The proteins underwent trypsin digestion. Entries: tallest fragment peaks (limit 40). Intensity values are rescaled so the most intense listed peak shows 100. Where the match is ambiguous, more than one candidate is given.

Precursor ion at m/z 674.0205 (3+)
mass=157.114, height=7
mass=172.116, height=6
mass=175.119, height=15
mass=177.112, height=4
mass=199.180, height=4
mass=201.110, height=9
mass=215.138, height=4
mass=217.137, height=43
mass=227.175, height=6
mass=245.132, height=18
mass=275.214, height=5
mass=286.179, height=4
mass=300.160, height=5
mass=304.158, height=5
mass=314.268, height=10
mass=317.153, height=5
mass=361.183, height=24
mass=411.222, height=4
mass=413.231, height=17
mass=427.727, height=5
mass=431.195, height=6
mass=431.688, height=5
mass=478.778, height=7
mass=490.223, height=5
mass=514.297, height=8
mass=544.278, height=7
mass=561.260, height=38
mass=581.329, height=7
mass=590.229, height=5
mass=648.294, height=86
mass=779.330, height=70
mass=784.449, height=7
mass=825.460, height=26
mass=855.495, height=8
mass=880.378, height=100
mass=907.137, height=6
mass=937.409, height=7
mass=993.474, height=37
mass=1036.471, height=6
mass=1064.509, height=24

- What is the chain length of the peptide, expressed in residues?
  19 residues.

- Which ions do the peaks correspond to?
  y1 = 175.119, internal-IL-CO = 199.180, internal-LT = 215.138, a2 = 217.137, internal-IL = 227.175, b2 = 245.132, y2 = 304.158, y3 = 361.183, b4 = 431.195, y8-H2O 2+ = 431.688, y4 = 490.223, b5 = 544.278, y5 = 561.260, y6 = 648.294, y7 = 779.330, b8-H2O = 825.460, y8 = 880.378, y9 = 993.474, y10 = 1064.509

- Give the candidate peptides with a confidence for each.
  MLADILSVLALTMSAEGER
Estimated probability: 0.99

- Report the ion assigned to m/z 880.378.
  Peak at m/z 880.378, assigned y8: the last 8 residues (TMSAEGER), charge 1+.

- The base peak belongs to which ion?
  Ion: y8. m/z: 880.378. Corresponds to the last 8 residues (TMSAEGER), charge 1+.

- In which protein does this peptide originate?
  26S proteasome non-ATPase regulatory subunit 2 homolog B (RPN1B, Q6XJG8), residues 115 to 133; it is shared, with other genes numbering 2.